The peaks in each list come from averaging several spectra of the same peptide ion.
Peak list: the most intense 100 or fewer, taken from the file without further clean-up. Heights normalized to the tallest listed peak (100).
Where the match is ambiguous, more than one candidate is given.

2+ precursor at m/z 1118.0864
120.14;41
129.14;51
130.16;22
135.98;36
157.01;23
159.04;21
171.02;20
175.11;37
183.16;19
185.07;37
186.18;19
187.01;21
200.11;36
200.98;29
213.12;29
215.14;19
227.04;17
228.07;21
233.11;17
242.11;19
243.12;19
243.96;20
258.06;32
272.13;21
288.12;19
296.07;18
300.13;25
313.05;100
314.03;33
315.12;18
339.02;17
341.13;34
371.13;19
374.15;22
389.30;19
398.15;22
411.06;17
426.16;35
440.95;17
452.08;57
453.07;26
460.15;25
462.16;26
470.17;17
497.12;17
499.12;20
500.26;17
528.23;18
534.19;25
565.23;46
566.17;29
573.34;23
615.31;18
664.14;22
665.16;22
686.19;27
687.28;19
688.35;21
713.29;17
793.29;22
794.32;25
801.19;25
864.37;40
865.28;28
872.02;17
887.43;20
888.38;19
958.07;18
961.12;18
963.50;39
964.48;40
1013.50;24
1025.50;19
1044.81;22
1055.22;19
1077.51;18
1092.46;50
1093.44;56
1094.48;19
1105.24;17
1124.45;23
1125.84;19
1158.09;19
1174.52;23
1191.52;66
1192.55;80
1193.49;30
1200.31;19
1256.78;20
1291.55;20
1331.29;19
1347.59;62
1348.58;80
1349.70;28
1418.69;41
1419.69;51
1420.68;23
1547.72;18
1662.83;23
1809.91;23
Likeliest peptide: LAQLFDQ(deam)AGVVEVAEVIYNR
Est. probability: 80%
Lower-ranked matches: LAQLFDQAGVVEVAEVIYN(deam)R 20%
These differ only in where the modification sits.
Labelled peaks (best match): y1 at 175.11, y3 at 452.08, y4 at 565.23, y5 at 664.14, y6 at 793.29, y7 at 864.37, y8 at 963.50, y9 at 1092.46, y10 at 1191.52, y12 at 1347.59, y13 at 1418.69, y14 at 1547.72, y15 at 1662.83, y16 at 1809.91, b2 at 185.07, b3 at 313.05, b4 at 426.16, b5 at 573.34, b6 at 688.35, b8 at 888.38, y10-NH3 at 1174.52, b3-NH3 at 296.07, a4 at 398.15, a2 or y1-H2O at 157.01, imm. F at 120.14, imm. Y at 135.98, y7 13C at 865.28

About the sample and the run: The material is from Zea mays. Method used for fragmentation: HCD. Fragment m/z values are accurate only to about 0.5.